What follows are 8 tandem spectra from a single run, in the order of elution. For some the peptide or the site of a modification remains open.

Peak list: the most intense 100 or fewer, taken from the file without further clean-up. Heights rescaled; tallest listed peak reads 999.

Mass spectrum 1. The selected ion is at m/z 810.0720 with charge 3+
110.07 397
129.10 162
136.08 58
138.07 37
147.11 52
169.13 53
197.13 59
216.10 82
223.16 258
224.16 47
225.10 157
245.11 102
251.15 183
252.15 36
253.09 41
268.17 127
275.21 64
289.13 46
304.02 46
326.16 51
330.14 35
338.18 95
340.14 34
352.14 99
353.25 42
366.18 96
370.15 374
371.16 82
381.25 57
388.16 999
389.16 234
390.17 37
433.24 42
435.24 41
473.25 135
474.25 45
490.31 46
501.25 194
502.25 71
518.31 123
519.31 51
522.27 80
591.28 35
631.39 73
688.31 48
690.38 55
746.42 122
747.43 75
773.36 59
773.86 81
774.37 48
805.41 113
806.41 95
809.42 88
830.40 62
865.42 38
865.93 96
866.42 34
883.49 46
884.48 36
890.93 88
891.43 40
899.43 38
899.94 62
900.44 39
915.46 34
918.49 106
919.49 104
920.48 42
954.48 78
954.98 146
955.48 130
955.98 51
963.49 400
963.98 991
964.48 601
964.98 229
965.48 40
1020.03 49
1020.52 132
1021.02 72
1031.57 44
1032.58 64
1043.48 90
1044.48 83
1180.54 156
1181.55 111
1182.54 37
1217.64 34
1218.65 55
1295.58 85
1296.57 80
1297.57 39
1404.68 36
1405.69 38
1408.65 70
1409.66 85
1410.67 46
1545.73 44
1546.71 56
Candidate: YSHIPVALHLDHGTSFESC(cam)KK isolated at M+2
How sure: 99%
Could also be: -
Modifications: carbamidomethylation on C19
Protein's organism: Helicobacter cinaedi
Neutral mass: 2427.194 Da (M+2 peak)
Fragment ions: 147.11 y1 +K, 275.21 y2 +K, 435.24 y3 +C(cam), 522.27 y4 +S, 326.16 y5++ +E, 1043.48 y9, 1180.54 y10 +H, 1295.58 y11 +D, 1408.65 y12 +L, 1545.73 y13 +H, 773.36 y13++, 865.42 y15++ +AL, 963.49 y17++ +PV, 1020.03 y18++ +I, 388.16 b3 +YSH, 501.25 b4 +I, 129.10 y1-H2O, 954.48 y17-H2O++, 954.98 y17-NH3++, 370.15 b3-H2O, 473.25 a4, 169.13 int PV-CO, 197.13 int PV, 223.16 int HI-CO, 225.10 int SH, 251.15 int HI, 253.09 int DH, 268.17 int PVA, 289.13 int C(cam)K, 338.18 int SHI, 366.18 int HLD, 381.25 int IPVA, 518.31 int PVALH, 631.39 int PVALHL, 110.07 imm. H, 136.08 imm. Y, 224.16 int HI-CO 13C, 252.15 int HI 13C, 371.16 b3-H2O 13C, 389.16 b3 13C, 390.17 b3 13C2, 474.25 a4 13C, 502.25 b4 13C, 519.31 int PVALH 13C, 773.86 y13++ 13C, 865.93 y15++ 13C, 955.48 y17-NH3++ 13C, 955.98 y17-NH3++ 13C2, 963.98 y17++ 13C, 964.48 y17++ 13C2, 964.98 y17++ 13C3, 1044.48 y9 13C, 1181.55 y10 13C, 1409.66 y12 13C

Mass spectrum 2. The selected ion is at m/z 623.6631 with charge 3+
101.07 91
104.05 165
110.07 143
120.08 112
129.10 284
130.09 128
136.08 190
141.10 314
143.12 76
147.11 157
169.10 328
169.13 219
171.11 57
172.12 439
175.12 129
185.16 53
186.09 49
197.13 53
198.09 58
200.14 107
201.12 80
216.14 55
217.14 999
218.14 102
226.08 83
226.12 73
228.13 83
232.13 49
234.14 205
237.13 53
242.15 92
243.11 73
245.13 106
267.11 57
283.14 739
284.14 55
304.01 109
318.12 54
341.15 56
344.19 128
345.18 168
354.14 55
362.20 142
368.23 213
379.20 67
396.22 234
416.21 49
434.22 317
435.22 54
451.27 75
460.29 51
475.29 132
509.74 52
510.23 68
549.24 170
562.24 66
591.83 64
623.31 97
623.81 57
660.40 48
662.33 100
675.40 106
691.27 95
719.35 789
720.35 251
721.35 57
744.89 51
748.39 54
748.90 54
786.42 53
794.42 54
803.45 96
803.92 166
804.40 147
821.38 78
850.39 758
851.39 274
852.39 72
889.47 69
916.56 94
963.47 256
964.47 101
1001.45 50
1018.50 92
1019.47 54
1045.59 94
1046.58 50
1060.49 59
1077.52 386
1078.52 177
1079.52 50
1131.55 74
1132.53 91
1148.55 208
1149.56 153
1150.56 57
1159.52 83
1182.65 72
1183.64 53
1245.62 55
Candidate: MIQNQAHELQSLIQSK isolated at M+1
How sure: 99%
Could also be: -
Modifications: none
Protein's organism: Helicobacter cinaedi
Neutral mass: 1867.967 Da (M+1 peak)
Fragment ions: 147.11 y1 +K, 234.14 y2 +S, 362.20 y3 +Q, 475.29 y4 +I, 675.40 y6 +SL, 803.45 y7 +Q, 916.56 y8 +L, 1045.59 y9 +E, 1182.65 y10 +H, 591.83 y10++, 748.39 y13++ +NQA, 245.13 b2 +MI, 129.10 y1-H2O, 130.09 y1-NH3, 216.14 y2-H2O, 344.19 y3-H2O, 345.18 y3-NH3, 803.92 y14-NH3++, 744.89 b13-H2O++, 217.14 a2, 101.07 imm. Q, 104.05 imm. M, 110.07 imm. H, 218.14 a2 13C, 748.90 y13++ 13C

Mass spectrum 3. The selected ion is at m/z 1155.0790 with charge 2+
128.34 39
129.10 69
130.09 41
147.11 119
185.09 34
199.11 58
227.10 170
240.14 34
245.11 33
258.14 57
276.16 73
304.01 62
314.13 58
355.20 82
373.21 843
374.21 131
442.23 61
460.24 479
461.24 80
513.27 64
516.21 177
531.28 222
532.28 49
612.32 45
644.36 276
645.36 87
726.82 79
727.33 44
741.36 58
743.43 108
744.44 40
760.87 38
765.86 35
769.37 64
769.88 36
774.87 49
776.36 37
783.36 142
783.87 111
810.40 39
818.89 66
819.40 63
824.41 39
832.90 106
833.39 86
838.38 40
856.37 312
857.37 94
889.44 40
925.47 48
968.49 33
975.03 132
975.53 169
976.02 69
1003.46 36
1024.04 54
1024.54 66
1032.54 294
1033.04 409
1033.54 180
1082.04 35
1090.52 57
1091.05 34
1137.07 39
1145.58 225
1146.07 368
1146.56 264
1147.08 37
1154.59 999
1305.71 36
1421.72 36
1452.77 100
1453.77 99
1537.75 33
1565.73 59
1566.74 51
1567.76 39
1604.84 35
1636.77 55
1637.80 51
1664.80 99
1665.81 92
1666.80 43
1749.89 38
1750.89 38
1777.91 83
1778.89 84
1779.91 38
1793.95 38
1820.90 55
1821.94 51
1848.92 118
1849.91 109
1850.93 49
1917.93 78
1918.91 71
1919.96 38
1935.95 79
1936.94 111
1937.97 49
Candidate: EDDRPKDFSSFQLVLASPEK isolated at M+1
How sure: 99%
Could also be: -
Modifications: none
Protein's organism: Helicobacter cinaedi
Neutral mass: 2308.143 Da (M+1 peak)
Fragment ions: 147.11 y1 +K, 276.16 y2 +E, 373.21 y3 +P, 460.24 y4 +S, 531.28 y5 +A, 644.36 y6 +L, 743.43 y7 +V, 1305.71 y12, 1452.77 y13 +F, 975.03 y17++, 1032.54 y18++ +D, 516.21 b4, 741.36 b6 +PK, 856.37 b7 +D, 1003.46 b8 +F, 726.82 b12++, 1565.73 b13 +L, 783.36 b13++, 1664.80 b14 +V, 832.90 b14++, 889.44 b15++ +L, 1848.92 b16 +A, 1935.95 b17 +S, 968.49 b17++, 129.10 y1-H2O, 130.09 y1-NH3, 258.14 y2-H2O, 355.20 y3-H2O, 442.23 y4-H2O, 513.27 y5-H2O, 1024.04 y18-NH3++, 838.38 b7-H2O, 774.87 b13-NH3++, 1917.93 b17-H2O, 1918.91 b17-NH3, 1145.58 prec-H2O++, 1146.07 prec-NH3++, 185.09 int SP, 199.11 int PE-CO, 227.10 int PE, 314.13 int SPE, 374.21 y3 13C, 461.24 y4 13C, 532.28 y5 13C, 645.36 y6 13C, 744.44 y7 13C, 783.87 b13++ 13C, 833.39 b14++ 13C, 857.37 b7 13C, 975.53 y17++ 13C, 976.02 y17++ 13C2, 1024.54 y18-NH3++ 13C, 1033.04 y18++ 13C, 1033.54 y18++ 13C2, 1146.56 prec-NH3++ 13C, 1453.77 y13 13C, 1566.74 b13 13C, 1665.81 b14 13C, 1666.80 b14 13C2, 1936.94 b17 13C

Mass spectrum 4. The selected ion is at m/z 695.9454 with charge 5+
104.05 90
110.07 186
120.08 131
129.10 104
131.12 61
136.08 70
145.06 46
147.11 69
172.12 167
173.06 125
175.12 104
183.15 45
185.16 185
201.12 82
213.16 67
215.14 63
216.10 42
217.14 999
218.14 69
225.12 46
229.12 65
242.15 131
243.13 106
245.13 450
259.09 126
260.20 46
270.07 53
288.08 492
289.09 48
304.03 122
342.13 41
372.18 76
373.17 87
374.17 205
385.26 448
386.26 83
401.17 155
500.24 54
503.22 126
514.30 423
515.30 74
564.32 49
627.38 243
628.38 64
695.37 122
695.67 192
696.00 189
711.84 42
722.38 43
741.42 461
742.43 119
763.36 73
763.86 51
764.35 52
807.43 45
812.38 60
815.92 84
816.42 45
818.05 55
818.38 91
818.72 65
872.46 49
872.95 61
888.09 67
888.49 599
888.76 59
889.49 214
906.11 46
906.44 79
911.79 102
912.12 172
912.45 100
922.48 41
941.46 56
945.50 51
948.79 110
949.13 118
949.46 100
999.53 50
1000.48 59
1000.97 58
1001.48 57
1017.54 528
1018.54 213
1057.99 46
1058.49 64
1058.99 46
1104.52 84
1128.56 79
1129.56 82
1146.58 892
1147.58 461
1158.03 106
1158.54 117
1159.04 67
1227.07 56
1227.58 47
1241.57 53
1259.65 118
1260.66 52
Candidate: DGDLVLQAPIHSIDFNNVHFHYNEETHALK isolated at M+2
How sure: 98%
Could also be: -
Modifications: none
Neutral mass: 3474.691 Da (M+2 peak)
Fragment ions: 147.11 y1 +K, 260.20 y2 +L, 941.46 y8, 1104.52 y9 +Y, 1241.57 y10 +H, 763.36 y12++ +HF, 1000.48 y16++, 1057.99 y17++ +D, 1158.03 y19++ +SI, 818.05 y20+++ +H, 888.09 y22+++ +PI, 911.79 y23+++ +A, 173.06 b2 +DG, 288.08 b3 +D, 401.17 b4 +L, 500.24 b5 +V, 129.10 y1-H2O, 270.07 b3-H2O, 145.06 a2, 373.17 a4, 110.07 imm. H, 120.08 imm. F, 136.08 imm. Y, 289.09 b3 13C, 763.86 y12++ 13C, 818.38 y20+++ 13C, 818.72 y20+++ 13C2, 912.12 y23+++ 13C, 912.45 y23+++ 13C2, 1058.49 y17++ 13C, 1058.99 y17++ 13C2

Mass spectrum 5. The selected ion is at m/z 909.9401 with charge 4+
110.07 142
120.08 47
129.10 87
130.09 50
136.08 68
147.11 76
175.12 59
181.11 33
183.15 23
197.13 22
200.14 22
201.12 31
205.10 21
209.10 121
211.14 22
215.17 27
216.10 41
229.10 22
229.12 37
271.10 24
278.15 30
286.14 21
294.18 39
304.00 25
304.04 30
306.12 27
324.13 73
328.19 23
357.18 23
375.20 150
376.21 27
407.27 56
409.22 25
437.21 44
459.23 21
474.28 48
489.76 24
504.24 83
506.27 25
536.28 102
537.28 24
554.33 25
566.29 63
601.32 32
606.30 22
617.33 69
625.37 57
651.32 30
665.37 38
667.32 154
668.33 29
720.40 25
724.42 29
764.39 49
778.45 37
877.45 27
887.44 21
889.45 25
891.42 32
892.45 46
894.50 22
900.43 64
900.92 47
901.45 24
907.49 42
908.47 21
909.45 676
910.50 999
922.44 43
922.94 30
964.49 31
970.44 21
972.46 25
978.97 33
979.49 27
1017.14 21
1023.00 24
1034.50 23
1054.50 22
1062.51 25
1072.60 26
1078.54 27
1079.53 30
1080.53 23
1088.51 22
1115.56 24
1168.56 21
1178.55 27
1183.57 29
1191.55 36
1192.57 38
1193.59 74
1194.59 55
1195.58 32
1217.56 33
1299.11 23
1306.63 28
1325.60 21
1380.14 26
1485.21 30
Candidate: HADIVMPITTSYERNDISMSGDYSNLHIVPMK isolated at M+2
How sure: 95%
Could also be: -
Modifications: none
Protein's organism: Helicobacter cinaedi
Neutral mass: 3635.731 Da (M+2 peak)
Fragment ions: 147.11 y1 +K, 278.15 y2 +M, 375.20 y3 +P, 474.28 y4 +V, 294.18 y5++ +I, 724.42 y6 +H, 601.32 y10++, 209.10 b2 +HA, 324.13 b3 +D, 437.21 b4 +I, 536.28 b5 +V, 667.32 b6 +M, 877.45 b8 +PI, 489.76 b9++ +T, 922.44 b16++, 978.97 b17++ +I, 1217.56 b22++, 1054.50 b28+++, 129.10 y1-H2O, 130.09 y1-NH3, 887.44 y16-H2O++, 306.12 b3-H2O, 181.11 a2, 409.22 a4, 328.19 int DIV, 459.23 int DIVM, 110.07 imm. H, 136.08 imm. Y, 376.21 y3 13C, 537.28 b5 13C, 668.33 b6 13C, 922.94 b16++ 13C

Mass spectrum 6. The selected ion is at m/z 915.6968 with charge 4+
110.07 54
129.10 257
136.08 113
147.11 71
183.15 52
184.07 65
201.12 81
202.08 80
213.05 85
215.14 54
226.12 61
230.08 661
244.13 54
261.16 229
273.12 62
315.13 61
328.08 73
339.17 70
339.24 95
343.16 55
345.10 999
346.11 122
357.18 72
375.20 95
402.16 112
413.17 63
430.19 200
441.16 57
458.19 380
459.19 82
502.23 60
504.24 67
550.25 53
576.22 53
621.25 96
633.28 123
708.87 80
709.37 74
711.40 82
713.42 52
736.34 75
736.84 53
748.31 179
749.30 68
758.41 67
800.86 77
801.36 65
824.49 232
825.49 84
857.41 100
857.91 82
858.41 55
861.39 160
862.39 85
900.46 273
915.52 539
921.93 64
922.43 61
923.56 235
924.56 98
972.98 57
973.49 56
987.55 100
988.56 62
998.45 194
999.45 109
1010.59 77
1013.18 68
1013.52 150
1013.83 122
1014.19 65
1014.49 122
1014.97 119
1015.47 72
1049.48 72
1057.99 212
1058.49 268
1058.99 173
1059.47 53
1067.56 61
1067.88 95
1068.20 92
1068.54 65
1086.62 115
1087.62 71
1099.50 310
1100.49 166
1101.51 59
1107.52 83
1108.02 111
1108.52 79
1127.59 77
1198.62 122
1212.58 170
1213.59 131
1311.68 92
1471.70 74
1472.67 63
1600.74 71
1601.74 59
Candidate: NDDIYPLKKDEIVSGQEIEC(cam)VITHIDEENNK isolated at M+2
How sure: 99%
Could also be: -
Modifications: carbamidomethylation on C20
Protein's organism: Helicobacter cinaedi
Neutral mass: 3658.758 Da (M+2 peak)
Fragment ions: 147.11 y1 +K, 261.16 y2 +N, 375.20 y3 +N, 504.24 y4 +E, 633.28 y5 +E, 748.31 y6 +D, 861.39 y7 +I, 998.45 y8 +H, 1099.50 y9 +T, 550.25 y9++, 1212.58 y10 +I, 736.34 y12++ +C(cam)V, 1600.74 y13 +E, 800.86 y13++, 857.41 y14++ +I, 921.93 y15++ +E, 1057.99 y18++ +SGQ, 1107.52 y19++ +V, 1013.18 y26+++, 230.08 b2 +ND, 345.10 b3 +D, 458.19 b4 +I, 621.25 b5 +Y, 972.98 b17++, 129.10 y1-H2O, 244.13 y2-NH3, 1049.48 y18-NH3++, 213.05 b2-NH3, 328.08 b3-NH3, 441.16 b4-NH3, 202.08 a2, 430.19 a4, 215.14 int IT, 273.12 int SGQ, 315.13 int GQE, 339.24 int PLK, 402.16 int SGQE, 502.23 int IEC(cam)V, 711.40 int PLKKDE, 110.07 imm. H, 136.08 imm. Y, 346.11 b3 13C, 459.19 b4 13C, 736.84 y12++ 13C, 801.36 y13++ 13C, 857.91 y14++ 13C, 858.41 y14++ 13C2, 862.39 y7 13C, 922.43 y15++ 13C, 973.49 b17++ 13C, 999.45 y8 13C, 1013.52 y26+++ 13C, 1058.49 y18++ 13C, 1058.99 y18++ 13C2, 1108.02 y19++ 13C, 1108.52 y19++ 13C2, 1213.59 y10 13C, 1601.74 y13 13C

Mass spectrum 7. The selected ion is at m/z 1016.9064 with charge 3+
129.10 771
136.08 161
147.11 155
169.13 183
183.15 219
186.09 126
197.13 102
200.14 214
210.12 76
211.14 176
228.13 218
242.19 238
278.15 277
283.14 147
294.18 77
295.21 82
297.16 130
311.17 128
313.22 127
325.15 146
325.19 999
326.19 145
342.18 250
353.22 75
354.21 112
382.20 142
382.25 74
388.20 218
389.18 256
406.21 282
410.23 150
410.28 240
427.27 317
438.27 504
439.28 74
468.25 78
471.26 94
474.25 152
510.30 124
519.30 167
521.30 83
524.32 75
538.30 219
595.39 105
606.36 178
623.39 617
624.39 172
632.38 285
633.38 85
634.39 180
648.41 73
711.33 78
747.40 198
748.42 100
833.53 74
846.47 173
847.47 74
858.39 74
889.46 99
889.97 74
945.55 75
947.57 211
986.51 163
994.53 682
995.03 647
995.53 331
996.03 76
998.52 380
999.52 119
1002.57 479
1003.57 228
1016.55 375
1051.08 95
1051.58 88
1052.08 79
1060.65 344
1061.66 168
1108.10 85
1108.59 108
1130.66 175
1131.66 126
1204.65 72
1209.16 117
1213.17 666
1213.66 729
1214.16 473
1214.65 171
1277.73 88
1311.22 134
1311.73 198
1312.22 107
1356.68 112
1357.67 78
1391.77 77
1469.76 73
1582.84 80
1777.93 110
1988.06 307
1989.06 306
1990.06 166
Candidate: LKANPVPINIPIGAEENFKGVVDLIQMK isolated at M+1
How sure: 99%
Could also be: -
Modifications: none
Protein's organism: Helicobacter cinaedi
Neutral mass: 3047.697 Da (M+1 peak)
Fragment ions: 147.11 y1 +K, 278.15 y2 +M, 406.21 y3 +Q, 519.30 y4 +I, 632.38 y5 +L, 747.40 y6 +D, 846.47 y7 +V, 945.55 y8 +V, 1002.57 y9 +G, 1130.66 y10 +K, 1277.73 y11 +F, 1391.77 y12 +N, 1777.93 y16, 889.46 y16++, 1988.06 y18 +PI, 994.53 y18++, 1051.08 y19++ +I, 1108.10 y20++ +N, 1213.17 y22++ +PI, 1311.22 y24++ +PV, 242.19 b2 +LK, 313.22 b3 +A, 427.27 b4 +N, 524.32 b5 +P, 623.39 b6 +V, 833.53 b8 +PI, 947.57 b9 +N, 1060.65 b10 +I, 129.10 y1-H2O, 388.20 y3-H2O, 389.18 y3-NH3, 1204.65 y22-NH3++, 295.21 b3-H2O, 410.23 b4-NH3, 606.36 b6-NH3, 595.39 a6, 169.13 int PV-CO, 183.15 int PI-CO, 186.09 int AN, 197.13 int PV, 200.14 int KA, 211.14 int PI, 228.13 int IN, 283.14 int ANP, 294.18 int PVP, 311.17 int NPV, 325.19 int PIN, 438.27 int PINI, 468.25 int PIGAE, 634.39 int PVPINI, 648.41 int PINIPI, 326.19 int PIN 13C, 624.39 b6 13C, 633.38 y5 13C, 847.47 y7 13C, 889.97 y16++ 13C, 995.03 y18++ 13C, 995.53 y18++ 13C2, 996.03 y18++ 13C3, 1003.57 y9 13C, 1051.58 y19++ 13C, 1052.08 y19++ 13C2, 1061.66 b10 13C, 1108.59 y20++ 13C, 1131.66 y10 13C, 1213.66 y22++ 13C, 1214.16 y22++ 13C2, 1214.65 y22++ 13C3, 1311.73 y24++ 13C, 1312.22 y24++ 13C2, 1989.06 y18 13C, 1990.06 y18 13C2

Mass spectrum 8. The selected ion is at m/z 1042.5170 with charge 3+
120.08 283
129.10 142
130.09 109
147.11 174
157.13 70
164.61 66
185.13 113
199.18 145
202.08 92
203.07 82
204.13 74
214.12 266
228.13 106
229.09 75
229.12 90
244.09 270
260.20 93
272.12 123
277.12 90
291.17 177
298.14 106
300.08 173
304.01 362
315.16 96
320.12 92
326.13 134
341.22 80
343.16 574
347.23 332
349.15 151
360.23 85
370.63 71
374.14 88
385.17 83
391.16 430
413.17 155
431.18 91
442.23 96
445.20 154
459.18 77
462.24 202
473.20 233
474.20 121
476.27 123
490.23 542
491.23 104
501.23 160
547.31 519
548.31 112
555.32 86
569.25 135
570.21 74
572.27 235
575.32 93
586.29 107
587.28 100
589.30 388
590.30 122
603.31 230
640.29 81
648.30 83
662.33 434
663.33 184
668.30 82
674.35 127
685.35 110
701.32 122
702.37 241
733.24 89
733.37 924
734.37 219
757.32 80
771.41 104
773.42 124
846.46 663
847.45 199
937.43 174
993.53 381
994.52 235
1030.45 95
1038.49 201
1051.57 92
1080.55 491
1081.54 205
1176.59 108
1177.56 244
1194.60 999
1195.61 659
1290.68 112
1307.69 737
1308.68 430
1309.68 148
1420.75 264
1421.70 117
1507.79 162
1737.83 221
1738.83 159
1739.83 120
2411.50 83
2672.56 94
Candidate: VNEFVIANDSAAGVDN(deam)SIINSFIADAESLK isolated at M+1
How sure: 70%
Could also be: VNEFVIAN(deam)DSAAGVDNSIINSFIADAESLK isolated at M+1 (20%)
Protein's organism: Helicobacter cinaedi
Neutral mass: 3124.529 Da (M+1 peak)
Fragment ions, assuming the first: 147.11 y1 +K, 260.20 y2 +L, 347.23 y3 +S, 476.27 y4 +E, 547.31 y5 +A, 662.33 y6 +D, 733.37 y7 +A, 846.46 y8 +I, 993.53 y9 +F, 1080.55 y10 +S, 1194.60 y11 +N, 1307.69 y12 +I, 1420.75 y13 +I, 1507.79 y14 +S, 1737.83 y16 +DN(deam), 214.12 b2 +VN, 343.16 b3 +E, 490.23 b4 +F, 589.30 b5 +V, 702.37 b6 +I, 773.42 b7 +A, 129.10 y1-H2O, 130.09 y1-NH3, 1176.59 y11-H2O, 1177.56 y11-NH3, 326.13 b3-NH3, 473.20 b4-NH3, 572.27 b5-NH3, 685.35 b6-NH3, 315.16 a3, 462.24 a4, 157.13 int IA-CO, 185.13 int IA, 202.08 int NS, 203.07 int DS, 228.13 int IN, 244.09 int NE, 272.12 int GVD, 277.12 int EF, 341.22 int IIN, 349.15 int NSF, 360.23 int FVI, 391.16 int NEF, 431.18 int DN(deam)SI, 120.08 imm. F, 491.23 b4 13C, 548.31 y5 13C, 590.30 b5 13C, 663.33 y6 13C, 734.37 y7 13C, 1195.61 y11 13C, 1308.68 y12 13C, 1309.68 y12 13C2, 1738.83 y16 13C, 1739.83 y16 13C2

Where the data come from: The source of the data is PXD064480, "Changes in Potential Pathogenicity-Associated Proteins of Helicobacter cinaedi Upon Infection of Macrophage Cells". Sample organism: Helicobacter cinaedi CCUG 18818 = ATCC BAA-847. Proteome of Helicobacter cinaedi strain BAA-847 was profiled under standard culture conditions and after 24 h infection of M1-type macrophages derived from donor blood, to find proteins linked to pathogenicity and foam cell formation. Proteolysis: trypsin. MS/MS acquired on Q Exactive HF.